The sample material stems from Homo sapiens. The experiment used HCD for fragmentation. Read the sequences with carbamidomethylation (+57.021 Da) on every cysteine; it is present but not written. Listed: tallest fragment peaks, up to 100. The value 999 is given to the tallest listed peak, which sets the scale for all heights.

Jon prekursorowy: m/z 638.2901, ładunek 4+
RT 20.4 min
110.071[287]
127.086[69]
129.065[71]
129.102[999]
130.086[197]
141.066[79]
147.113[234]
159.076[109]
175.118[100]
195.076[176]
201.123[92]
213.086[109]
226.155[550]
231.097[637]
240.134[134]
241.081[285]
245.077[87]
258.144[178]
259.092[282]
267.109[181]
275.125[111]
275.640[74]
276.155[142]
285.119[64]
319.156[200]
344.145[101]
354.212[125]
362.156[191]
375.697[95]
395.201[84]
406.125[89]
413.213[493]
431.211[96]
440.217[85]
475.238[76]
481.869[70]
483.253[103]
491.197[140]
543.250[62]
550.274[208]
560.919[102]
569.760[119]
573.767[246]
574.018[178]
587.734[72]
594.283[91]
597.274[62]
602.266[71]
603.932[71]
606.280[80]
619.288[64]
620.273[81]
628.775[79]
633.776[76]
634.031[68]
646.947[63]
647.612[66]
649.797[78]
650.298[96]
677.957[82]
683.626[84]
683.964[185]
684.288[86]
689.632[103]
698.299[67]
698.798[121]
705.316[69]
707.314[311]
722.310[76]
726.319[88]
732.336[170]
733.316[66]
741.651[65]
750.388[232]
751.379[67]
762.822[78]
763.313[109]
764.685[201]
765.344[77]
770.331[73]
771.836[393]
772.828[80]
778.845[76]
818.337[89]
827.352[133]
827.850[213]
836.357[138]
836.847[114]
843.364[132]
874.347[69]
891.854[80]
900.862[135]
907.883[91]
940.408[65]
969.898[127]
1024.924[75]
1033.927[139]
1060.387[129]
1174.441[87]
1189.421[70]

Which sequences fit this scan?
EEPKQEEEREQGSDEISHHEK (very strong)

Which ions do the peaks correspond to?
  110.071 imm H
  129.102 y1-H2O
  130.086 y1-NH3
  147.113 y1
  201.123 internal-IS
  226.155 internal-PK
  231.097 a2
  241.081 b2-H2O
  245.077 internal-DE
  258.144 y2-H2O
  259.092 b2
  267.109 internal-HE
  275.125 internal-HH
  275.640 y4²⁺
  276.155 y2
  319.156 y5²⁺
  344.145 internal-SHH-H2O
  354.212 internal-PKQ
  362.156 internal-SHH
  375.697 y6²⁺
  395.201 y3-H2O
  413.213 y3
  431.211 y7-H2O²⁺
  440.217 y7²⁺
  475.238 internal-ISHH
  483.253 internal-EPKQ
  491.197 internal-SHHE
  543.250 internal-EREQ
  550.274 y4
  560.919 y14³⁺
  569.760 y10²⁺
  573.767 y19⁴⁺
  574.018 y19⁴⁺+i
  594.283 b5-H2O
  603.932 y15³⁺
  619.288 y5-H2O
  620.273 y5-NH3
  634.031 parent-NH3⁴⁺
  646.947 y16³⁺
  689.632 y17³⁺
  726.319 b12-H2O²⁺
  732.336 y18³⁺
  750.388 y6
  764.685 y19³⁺
  770.331 b13-NH3²⁺
  778.845 b13²⁺
  827.352 b14-H2O²⁺
  827.850 b14-NH3²⁺
  836.357 b14²⁺